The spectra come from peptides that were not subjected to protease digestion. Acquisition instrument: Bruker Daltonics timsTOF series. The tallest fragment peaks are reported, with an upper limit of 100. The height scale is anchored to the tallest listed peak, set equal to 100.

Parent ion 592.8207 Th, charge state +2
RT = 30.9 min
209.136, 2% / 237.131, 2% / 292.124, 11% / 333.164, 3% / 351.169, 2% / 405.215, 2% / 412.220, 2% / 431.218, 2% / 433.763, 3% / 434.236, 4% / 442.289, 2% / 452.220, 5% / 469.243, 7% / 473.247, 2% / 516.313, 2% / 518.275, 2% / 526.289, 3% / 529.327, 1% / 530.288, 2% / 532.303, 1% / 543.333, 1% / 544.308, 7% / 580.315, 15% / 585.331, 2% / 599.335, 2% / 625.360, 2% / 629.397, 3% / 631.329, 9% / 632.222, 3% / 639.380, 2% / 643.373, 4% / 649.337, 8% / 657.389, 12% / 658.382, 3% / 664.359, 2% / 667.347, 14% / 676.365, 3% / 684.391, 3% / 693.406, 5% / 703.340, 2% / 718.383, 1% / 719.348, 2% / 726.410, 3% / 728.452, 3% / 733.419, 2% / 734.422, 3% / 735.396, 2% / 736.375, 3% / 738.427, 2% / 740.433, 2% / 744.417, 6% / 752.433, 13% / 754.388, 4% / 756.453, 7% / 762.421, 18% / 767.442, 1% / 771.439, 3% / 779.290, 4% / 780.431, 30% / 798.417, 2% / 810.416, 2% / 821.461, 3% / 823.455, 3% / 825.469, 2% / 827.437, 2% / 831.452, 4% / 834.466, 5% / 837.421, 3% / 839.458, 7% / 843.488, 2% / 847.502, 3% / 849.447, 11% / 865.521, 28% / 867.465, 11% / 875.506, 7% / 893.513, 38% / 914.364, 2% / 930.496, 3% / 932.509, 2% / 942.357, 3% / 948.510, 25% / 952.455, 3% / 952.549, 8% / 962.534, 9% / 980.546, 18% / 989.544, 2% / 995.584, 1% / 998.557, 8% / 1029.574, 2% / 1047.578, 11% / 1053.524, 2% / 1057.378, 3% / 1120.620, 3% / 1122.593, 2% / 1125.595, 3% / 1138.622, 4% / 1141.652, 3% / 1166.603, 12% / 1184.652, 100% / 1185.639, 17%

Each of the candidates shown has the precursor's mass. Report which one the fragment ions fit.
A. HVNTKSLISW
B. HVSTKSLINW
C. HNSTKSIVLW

A. Matched b and y ions: 13 for A, 5 for B and 4 for C.

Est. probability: 0.99
What each peak is:
209.136 → a(2)
237.131 → b(2)
292.124 → y(2)
333.164 → b(3)-H2O
405.215 → y(3)
431.218 → internal-NTKS
452.220 → b(4)
580.315 → b(5)
649.337 → b(6)-H2O
667.347 → b(6)
733.419 → y(6)
752.433 → a(7)
762.421 → b(7)-H2O
780.431 → b(7)
834.466 → y(7)
865.521 → a(8)
875.506 → b(8)-H2O
893.513 → b(8)
930.496 → y(8)-H2O
948.510 → y(8)
952.549 → a(9)
962.534 → b(9)-H2O
980.546 → b(9)
1029.574 → y(9)-H2O
1047.578 → y(9)